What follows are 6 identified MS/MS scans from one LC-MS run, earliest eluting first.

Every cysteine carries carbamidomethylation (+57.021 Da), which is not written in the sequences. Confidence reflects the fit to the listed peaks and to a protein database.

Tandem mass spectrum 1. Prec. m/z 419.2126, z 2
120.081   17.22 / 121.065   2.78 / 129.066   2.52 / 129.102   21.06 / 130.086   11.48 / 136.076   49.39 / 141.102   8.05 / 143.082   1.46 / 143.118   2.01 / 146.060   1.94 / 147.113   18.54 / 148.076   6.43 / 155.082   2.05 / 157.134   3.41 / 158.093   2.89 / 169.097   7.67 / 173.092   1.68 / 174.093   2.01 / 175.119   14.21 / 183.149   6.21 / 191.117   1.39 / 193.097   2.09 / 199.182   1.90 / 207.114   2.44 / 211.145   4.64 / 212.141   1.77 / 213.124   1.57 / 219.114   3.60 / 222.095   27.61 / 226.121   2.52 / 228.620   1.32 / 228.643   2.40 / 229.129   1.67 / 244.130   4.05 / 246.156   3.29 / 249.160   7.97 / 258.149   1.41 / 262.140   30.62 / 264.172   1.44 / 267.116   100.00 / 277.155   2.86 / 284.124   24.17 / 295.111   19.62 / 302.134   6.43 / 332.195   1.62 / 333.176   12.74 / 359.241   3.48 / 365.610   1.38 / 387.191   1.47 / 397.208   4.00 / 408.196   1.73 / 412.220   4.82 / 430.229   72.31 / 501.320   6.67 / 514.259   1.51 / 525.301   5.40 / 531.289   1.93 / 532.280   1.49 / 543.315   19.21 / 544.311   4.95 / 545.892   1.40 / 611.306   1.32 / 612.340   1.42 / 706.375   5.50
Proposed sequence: MYLPADK, probability 0.99
Peak identities:
120.081   17.22 "none" / 121.065   2.78 "none" / 129.066   2.52 "none" / 129.102   21.06 "y1-H2O" / 130.086   11.48 "y1-NH3" / 136.076   49.39 "Y immonium" / 141.102   8.05 "int. PA-CO" / 143.082   1.46 "none" / 143.118   2.01 "none" / 146.060   1.94 "none" / 147.113   18.54 "y1" / 148.076   6.43 "none" / 155.082   2.05 "none" / 157.134   3.41 "none" / 158.093   2.89 "none" / 169.097   7.67 "int. PA" / 173.092   1.68 "none" / 174.093   2.01 "none" / 175.119   14.21 "none" / 183.149   6.21 "int. LP-CO" / 191.117   1.39 "none" / 193.097   2.09 "none" / 199.182   1.90 "none" / 207.114   2.44 "none" / 211.145   4.64 "int. LP" / 212.141   1.77 "none" / 213.124   1.57 "none" / 219.114   3.60 "none" / 222.095   27.61 "none" / 226.121   2.52 "none" / 228.620   1.32 "none" / 228.643   2.40 "none" / 229.129   1.67 "none" / 244.130   4.05 "y2-H2O" / 246.156   3.29 "none" / 249.160   7.97 "int. YL-CO" / 258.149   1.41 "none" / 262.140   30.62 "y2" / 264.172   1.44 "none" / 267.116   100.00 "a2" / 277.155   2.86 "int. YL" / 284.124   24.17 "int. PAD" / 295.111   19.62 "b2" / 302.134   6.43 "none" / 332.195   1.62 "none" / 333.176   12.74 "y3" / 359.241   3.48 "none" / 365.610   1.38 "none" / 387.191   1.47 "none" / 397.208   4.00 "int. LPAD" / 408.196   1.73 "b3" / 412.220   4.82 "y4-H2O" / 430.229   72.31 "y4" / 501.320   6.67 "none" / 514.259   1.51 "none" / 525.301   5.40 "y5-H2O" / 531.289   1.93 "none" / 532.280   1.49 "none" / 543.315   19.21 "y5" / 544.311   4.95 "none" / 545.892   1.40 "none" / 611.306   1.32 "none" / 612.340   1.42 "none" / 706.375   5.50 "y6"

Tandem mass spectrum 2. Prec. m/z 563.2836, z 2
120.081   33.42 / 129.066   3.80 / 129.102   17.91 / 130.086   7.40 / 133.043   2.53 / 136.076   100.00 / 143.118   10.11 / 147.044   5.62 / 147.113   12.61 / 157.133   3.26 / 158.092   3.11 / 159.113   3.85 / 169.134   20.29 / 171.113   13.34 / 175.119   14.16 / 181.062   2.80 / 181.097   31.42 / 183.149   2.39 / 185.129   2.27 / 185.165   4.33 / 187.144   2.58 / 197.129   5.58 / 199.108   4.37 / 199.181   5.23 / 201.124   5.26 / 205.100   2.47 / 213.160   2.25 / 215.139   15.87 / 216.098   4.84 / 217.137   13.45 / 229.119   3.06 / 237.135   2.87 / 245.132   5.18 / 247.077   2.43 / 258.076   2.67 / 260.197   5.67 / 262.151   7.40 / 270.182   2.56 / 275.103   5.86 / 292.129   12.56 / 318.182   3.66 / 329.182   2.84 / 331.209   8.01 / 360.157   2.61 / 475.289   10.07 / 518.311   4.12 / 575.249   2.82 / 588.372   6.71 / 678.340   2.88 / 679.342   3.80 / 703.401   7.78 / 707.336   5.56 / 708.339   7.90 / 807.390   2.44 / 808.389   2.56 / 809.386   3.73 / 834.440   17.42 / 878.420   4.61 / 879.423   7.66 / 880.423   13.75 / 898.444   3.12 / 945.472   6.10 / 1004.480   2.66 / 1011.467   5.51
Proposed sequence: YQMDISQLK, probability 0.99
Peak identities:
120.081   33.42 "none" / 129.066   3.80 "none" / 129.102   17.91 "y1-H2O" / 130.086   7.40 "y1-NH3" / 133.043   2.53 "none" / 136.076   100.00 "Y immonium" / 143.118   10.11 "none" / 147.044   5.62 "none" / 147.113   12.61 "y1" / 157.133   3.26 "none" / 158.092   3.11 "none" / 159.113   3.85 "none" / 169.134   20.29 "none" / 171.113   13.34 "none" / 175.119   14.16 "none" / 181.062   2.80 "none" / 181.097   31.42 "none" / 183.149   2.39 "none" / 185.129   2.27 "none" / 185.165   4.33 "none" / 187.144   2.58 "none" / 197.129   5.58 "none" / 199.108   4.37 "none" / 199.181   5.23 "none" / 201.124   5.26 "none" / 205.100   2.47 "none" / 213.160   2.25 "none" / 215.139   15.87 "none" / 216.098   4.84 "none" / 217.137   13.45 "none" / 229.119   3.06 "none" / 237.135   2.87 "none" / 245.132   5.18 "none" / 247.077   2.43 "none" / 258.076   2.67 "none" / 260.197   5.67 "y2" / 262.151   7.40 "none" / 270.182   2.56 "none" / 275.103   5.86 "b2-NH3" / 292.129   12.56 "b2" / 318.182   3.66 "none" / 329.182   2.84 "int. ISQ" / 331.209   8.01 "none" / 360.157   2.61 "int. MDI" / 475.289   10.07 "y4" / 518.311   4.12 "none" / 575.249   2.82 "none" / 588.372   6.71 "y5" / 678.340   2.88 "none" / 679.342   3.80 "none" / 703.401   7.78 "y6" / 707.336   5.56 "none" / 708.339   7.90 "none" / 807.390   2.44 "none" / 808.389   2.56 "none" / 809.386   3.73 "none" / 834.440   17.42 "y7" / 878.420   4.61 "none" / 879.423   7.66 "none" / 880.423   13.75 "none" / 898.444   3.12 "none" / 945.472   6.10 "y8-NH3" / 1004.480   2.66 "none" / 1011.467   5.51 "none"

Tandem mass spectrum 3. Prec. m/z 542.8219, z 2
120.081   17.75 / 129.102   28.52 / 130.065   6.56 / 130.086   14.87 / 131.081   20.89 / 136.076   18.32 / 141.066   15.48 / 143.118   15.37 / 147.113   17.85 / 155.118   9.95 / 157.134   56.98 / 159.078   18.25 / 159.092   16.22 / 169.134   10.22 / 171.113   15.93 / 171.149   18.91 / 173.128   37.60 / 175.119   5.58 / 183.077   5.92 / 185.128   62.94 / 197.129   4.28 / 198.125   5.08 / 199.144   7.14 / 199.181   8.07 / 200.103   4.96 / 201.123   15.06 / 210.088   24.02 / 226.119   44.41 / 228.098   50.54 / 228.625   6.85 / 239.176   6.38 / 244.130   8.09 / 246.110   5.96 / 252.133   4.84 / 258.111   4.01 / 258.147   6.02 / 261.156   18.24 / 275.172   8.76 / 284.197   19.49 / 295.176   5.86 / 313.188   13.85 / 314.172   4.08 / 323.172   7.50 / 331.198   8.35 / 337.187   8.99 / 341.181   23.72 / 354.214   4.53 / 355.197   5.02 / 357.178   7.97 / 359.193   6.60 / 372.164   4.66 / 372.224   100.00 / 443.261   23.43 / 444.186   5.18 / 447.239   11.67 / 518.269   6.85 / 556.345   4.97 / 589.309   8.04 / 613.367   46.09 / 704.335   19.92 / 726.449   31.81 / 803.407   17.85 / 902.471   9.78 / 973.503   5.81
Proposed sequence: GTSILGLAPQK, probability 0.99
Peak identities:
120.081   17.75 "none" / 129.102   28.52 "y1-H2O" / 130.065   6.56 "none" / 130.086   14.87 "y1-NH3" / 131.081   20.89 "a2" / 136.076   18.32 "none" / 141.066   15.48 "b2-H2O" / 143.118   15.37 "none" / 147.113   17.85 "y1" / 155.118   9.95 "none" / 157.134   56.98 "none" / 159.078   18.25 "b2" / 159.092   16.22 "none" / 169.134   10.22 "none" / 171.113   15.93 "none" / 171.149   18.91 "none" / 173.128   37.60 "none" / 175.119   5.58 "none" / 183.077   5.92 "none" / 185.128   62.94 "none" / 197.129   4.28 "none" / 198.125   5.08 "none" / 199.144   7.14 "none" / 199.181   8.07 "none" / 200.103   4.96 "none" / 201.123   15.06 "none" / 210.088   24.02 "none" / 226.119   44.41 "none" / 228.098   50.54 "b3-H2O" / 228.625   6.85 "none" / 239.176   6.38 "none" / 244.130   8.09 "none" / 246.110   5.96 "b3" / 252.133   4.84 "none" / 258.111   4.01 "none" / 258.147   6.02 "y2-NH3" / 261.156   18.24 "none" / 275.172   8.76 "y2" / 284.197   19.49 "int. ILG" / 295.176   5.86 "none" / 313.188   13.85 "none" / 314.172   4.08 "none" / 323.172   7.50 "none" / 331.198   8.35 "a4" / 337.187   8.99 "none" / 341.181   23.72 "b4-H2O" / 354.214   4.53 "y3-H2O" / 355.197   5.02 "y3-NH3" / 357.178   7.97 "none" / 359.193   6.60 "b4" / 372.164   4.66 "none" / 372.224   100.00 "y3" / 443.261   23.43 "y4" / 444.186   5.18 "none" / 447.239   11.67 "none" / 518.269   6.85 "none" / 556.345   4.97 "y5" / 589.309   8.04 "none" / 613.367   46.09 "y6" / 704.335   19.92 "none" / 726.449   31.81 "y7" / 803.407   17.85 "none" / 902.471   9.78 "none" / 973.503   5.81 "none"

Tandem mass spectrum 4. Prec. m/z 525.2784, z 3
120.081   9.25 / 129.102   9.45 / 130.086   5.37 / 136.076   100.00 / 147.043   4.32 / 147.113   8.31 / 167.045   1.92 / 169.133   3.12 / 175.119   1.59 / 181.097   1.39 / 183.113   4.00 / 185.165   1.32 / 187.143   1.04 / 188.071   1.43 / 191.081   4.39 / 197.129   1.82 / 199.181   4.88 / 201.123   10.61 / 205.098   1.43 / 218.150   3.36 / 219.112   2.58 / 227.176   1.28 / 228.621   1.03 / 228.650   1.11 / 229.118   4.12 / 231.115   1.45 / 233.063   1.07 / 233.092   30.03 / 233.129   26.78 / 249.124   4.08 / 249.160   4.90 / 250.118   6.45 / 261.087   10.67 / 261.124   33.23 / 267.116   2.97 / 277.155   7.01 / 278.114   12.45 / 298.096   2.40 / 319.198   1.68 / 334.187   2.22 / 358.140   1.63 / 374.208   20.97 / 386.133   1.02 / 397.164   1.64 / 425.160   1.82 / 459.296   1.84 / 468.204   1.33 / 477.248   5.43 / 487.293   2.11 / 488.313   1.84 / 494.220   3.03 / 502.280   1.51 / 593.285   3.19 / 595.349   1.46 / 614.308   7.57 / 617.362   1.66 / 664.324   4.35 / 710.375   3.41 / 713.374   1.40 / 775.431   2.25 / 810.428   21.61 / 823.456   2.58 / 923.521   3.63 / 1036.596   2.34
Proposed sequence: YNPYLIPVHCVAK, probability 0.99
Peak identities:
120.081   9.25 "none" / 129.102   9.45 "y1-H2O" / 130.086   5.37 "y1-NH3" / 136.076   100.00 "Y immonium" / 147.043   4.32 "none" / 147.113   8.31 "y1" / 167.045   1.92 "none" / 169.133   3.12 "int. PV-CO" / 175.119   1.59 "none" / 181.097   1.39 "none" / 183.113   4.00 "none" / 185.165   1.32 "none" / 187.143   1.04 "none" / 188.071   1.43 "none" / 191.081   4.39 "none" / 197.129   1.82 "int. PV" / 199.181   4.88 "int. LI-CO" / 201.123   10.61 "y2-NH3" / 205.098   1.43 "none" / 218.150   3.36 "y2" / 219.112   2.58 "none" / 227.176   1.28 "int. LI" / 228.621   1.03 "none" / 228.650   1.11 "none" / 229.118   4.12 "none" / 231.115   1.45 "none" / 233.063   1.07 "none" / 233.092   30.03 "none" / 233.129   26.78 "int. PY-CO" / 249.124   4.08 "none" / 249.160   4.90 "int. YL-CO" / 250.118   6.45 "a2" / 261.087   10.67 "b2-NH3" / 261.124   33.23 "int. PY" / 267.116   2.97 "none" / 277.155   7.01 "int. YL" / 278.114   12.45 "b2" / 298.096   2.40 "int. HC" / 319.198   1.68 "none" / 334.187   2.22 "int. PVH" / 358.140   1.63 "b3-NH3" / 374.208   20.97 "int. PYL" / 386.133   1.02 "none" / 397.164   1.64 "int. VHC" / 425.160   1.82 "none" / 459.296   1.84 "none" / 468.204   1.33 "int. HCVA" / 477.248   5.43 "y4" / 487.293   2.11 "int. PYLI" / 488.313   1.84 "none" / 494.220   3.03 "int. PVHC" / 502.280   1.51 "none" / 593.285   3.19 "int. PVHCV" / 595.349   1.46 "none" / 614.308   7.57 "y5" / 617.362   1.66 "none" / 664.324   4.35 "int. PVHCVA" / 710.375   3.41 "none" / 713.374   1.40 "y6" / 775.431   2.25 "none" / 810.428   21.61 "y7" / 823.456   2.58 "none" / 923.521   3.63 "y8" / 1036.596   2.34 "y9"

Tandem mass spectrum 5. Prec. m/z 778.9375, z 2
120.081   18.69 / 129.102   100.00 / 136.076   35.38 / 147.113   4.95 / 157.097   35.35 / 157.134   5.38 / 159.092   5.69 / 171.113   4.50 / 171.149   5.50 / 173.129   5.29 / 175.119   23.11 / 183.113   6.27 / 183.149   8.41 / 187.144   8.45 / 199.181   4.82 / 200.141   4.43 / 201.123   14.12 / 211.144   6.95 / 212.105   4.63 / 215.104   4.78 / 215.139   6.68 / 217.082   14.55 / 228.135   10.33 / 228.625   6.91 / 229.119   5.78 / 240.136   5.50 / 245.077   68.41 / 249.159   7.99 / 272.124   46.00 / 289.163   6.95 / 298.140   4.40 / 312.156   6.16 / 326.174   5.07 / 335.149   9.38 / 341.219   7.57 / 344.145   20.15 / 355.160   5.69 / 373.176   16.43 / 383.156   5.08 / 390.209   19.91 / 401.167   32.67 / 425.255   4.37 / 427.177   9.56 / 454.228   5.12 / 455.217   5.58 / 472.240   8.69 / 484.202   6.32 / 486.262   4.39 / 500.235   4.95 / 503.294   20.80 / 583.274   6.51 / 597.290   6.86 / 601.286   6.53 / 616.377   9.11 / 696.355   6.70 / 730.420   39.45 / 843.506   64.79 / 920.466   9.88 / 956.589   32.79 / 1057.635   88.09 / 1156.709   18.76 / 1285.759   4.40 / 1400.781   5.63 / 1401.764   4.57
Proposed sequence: GVDEVTIINILTNR, probability 0.99
Peak identities:
120.081   18.69 "none" / 129.102   100.00 "a2" / 136.076   35.38 "none" / 147.113   4.95 "none" / 157.097   35.35 "b2" / 157.134   5.38 "none" / 159.092   5.69 "none" / 171.113   4.50 "none" / 171.149   5.50 "none" / 173.129   5.29 "int. VT-CO" / 175.119   23.11 "y1" / 183.113   6.27 "int. VT-H2O" / 183.149   8.41 "none" / 187.144   8.45 "int. TI-CO" / 199.181   4.82 "none" / 200.141   4.43 "int. IN-CO" / 201.123   14.12 "int. VT" / 211.144   6.95 "none" / 212.105   4.63 "none" / 215.104   4.78 "int. VD" / 215.139   6.68 "int. TI" / 217.082   14.55 "int. DE-CO" / 228.135   10.33 "int. IN" / 228.625   6.91 "none" / 229.119   5.78 "int. EV" / 240.136   5.50 "none" / 245.077   68.41 "int. DE" / 249.159   7.99 "none" / 272.124   46.00 "b3" / 289.163   6.95 "y2" / 298.140   4.40 "none" / 312.156   6.16 "none" / 326.174   5.07 "none" / 335.149   9.38 "none" / 341.219   7.57 "int. IIN" / 344.145   20.15 "int. VDE" / 355.160   5.69 "none" / 373.176   16.43 "none" / 383.156   5.08 "b4-H2O" / 390.209   19.91 "y3" / 401.167   32.67 "b4" / 425.255   4.37 "none" / 427.177   9.56 "none" / 454.228   5.12 "none" / 455.217   5.58 "none" / 472.240   8.69 "a5" / 484.202   6.32 "none" / 486.262   4.39 "y4-NH3" / 500.235   4.95 "b5" / 503.294   20.80 "y4" / 583.274   6.51 "b6-H2O" / 597.290   6.86 "none" / 601.286   6.53 "b6" / 616.377   9.11 "y5" / 696.355   6.70 "b7-H2O" / 730.420   39.45 "y6" / 843.506   64.79 "y7" / 920.466   9.88 "none" / 956.589   32.79 "y8" / 1057.635   88.09 "y9" / 1156.709   18.76 "y10" / 1285.759   4.40 "y11" / 1400.781   5.63 "y12" / 1401.764   4.57 "none"

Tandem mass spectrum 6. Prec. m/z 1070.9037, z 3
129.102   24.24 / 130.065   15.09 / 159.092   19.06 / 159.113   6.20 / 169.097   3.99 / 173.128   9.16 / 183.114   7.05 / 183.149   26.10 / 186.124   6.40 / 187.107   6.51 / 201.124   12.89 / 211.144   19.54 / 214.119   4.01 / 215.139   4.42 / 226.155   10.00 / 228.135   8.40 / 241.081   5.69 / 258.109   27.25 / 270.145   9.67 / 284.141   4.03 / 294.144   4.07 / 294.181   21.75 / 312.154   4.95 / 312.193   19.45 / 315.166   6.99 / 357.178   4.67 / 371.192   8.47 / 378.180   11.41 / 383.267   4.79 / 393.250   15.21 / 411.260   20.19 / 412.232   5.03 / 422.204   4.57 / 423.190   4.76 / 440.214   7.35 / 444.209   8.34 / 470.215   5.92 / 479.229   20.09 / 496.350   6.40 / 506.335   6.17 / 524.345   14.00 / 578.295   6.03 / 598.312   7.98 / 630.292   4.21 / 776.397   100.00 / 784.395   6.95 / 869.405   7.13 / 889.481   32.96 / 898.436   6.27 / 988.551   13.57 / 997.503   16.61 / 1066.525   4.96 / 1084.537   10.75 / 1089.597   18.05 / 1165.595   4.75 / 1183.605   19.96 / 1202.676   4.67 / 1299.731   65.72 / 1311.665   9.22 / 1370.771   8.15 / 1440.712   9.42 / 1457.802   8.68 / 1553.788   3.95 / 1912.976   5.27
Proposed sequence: KPWWWNVSVQELSLSAPLTVLPTVTCAK, probability 0.99
Peak identities:
129.102   24.24 "y1-H2O" / 130.065   15.09 "none" / 159.092   19.06 "W immonium" / 159.113   6.20 "int. VS-CO" / 169.097   3.99 "int. AP" / 173.128   9.16 "none" / 183.114   7.05 "none" / 183.149   26.10 "int. PL-CO" / 186.124   6.40 "int. NV-CO" / 187.107   6.51 "int. VS" / 201.124   12.89 "y2-NH3" / 211.144   19.54 "int. PL" / 214.119   4.01 "int. NV" / 215.139   4.42 "int. LT" / 226.155   10.00 "b2" / 228.135   8.40 "int. VQ" / 241.081   5.69 "none" / 258.109   27.25 "int. QE" / 270.145   9.67 "none" / 284.141   4.03 "int. PW" / 294.144   4.07 "none" / 294.181   21.75 "int. PLT-H2O" / 312.154   4.95 "none" / 312.193   19.45 "int. PLT" / 315.166   6.99 "int. SVQ" / 357.178   4.67 "int. VQE" / 371.192   8.47 "int. QEL" / 378.180   11.41 "y3" / 383.267   4.79 "none" / 393.250   15.21 "none" / 411.260   20.19 "int. PLTV" / 412.232   5.03 "b3" / 422.204   4.57 "none" / 423.190   4.76 "none" / 440.214   7.35 "none" / 444.209   8.34 "int. SVQE" / 470.215   5.92 "int. PWW" / 479.229   20.09 "y4" / 496.350   6.40 "none" / 506.335   6.17 "none" / 524.345   14.00 "int. PLTVL" / 578.295   6.03 "y5" / 598.312   7.98 "b4" / 630.292   4.21 "int. PTVTCA" / 776.397   100.00 "y7" / 784.395   6.95 "b5" / 869.405   7.13 "int. PWWWNV" / 889.481   32.96 "y8" / 898.436   6.27 "b6" / 988.551   13.57 "y9" / 997.503   16.61 "b7" / 1066.525   4.96 "b8-H2O" / 1084.537   10.75 "b8" / 1089.597   18.05 "y10" / 1165.595   4.75 "b9-H2O" / 1183.605   19.96 "b9" / 1202.676   4.67 "y11" / 1299.731   65.72 "y12" / 1311.665   9.22 "b10" / 1370.771   8.15 "y13" / 1440.712   9.42 "b11" / 1457.802   8.68 "y14" / 1553.788   3.95 "b12" / 1912.976   5.27 "none"

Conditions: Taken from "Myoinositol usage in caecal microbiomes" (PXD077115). Origin (species): Gallus gallus. The study asks how gut bacteria of laying hens use myo-inositol, using anaerobic enrichment cultures from ileal and caecal digesta of three hens grown in minimal medium without myo-inositol, with unlabelled myo-inositol or with 13C-labelled myo-inositol. Cultures were sampled over a 36 h time course for metaproteomics with protein stable-isotope probing and 13C-NMR metabolomics. Experimental condition: material: enrichment culture cell pellet from caecal digesta; treatment: 13C-labelled myo-inositol, 1 mM; dose: 1 mM; time: 8 hour incubation; medium: anaerobic minimal medium, 39 °C. The protein sample was treated with trypsin for digestion. Acquired on Q Exactive HF with HCD.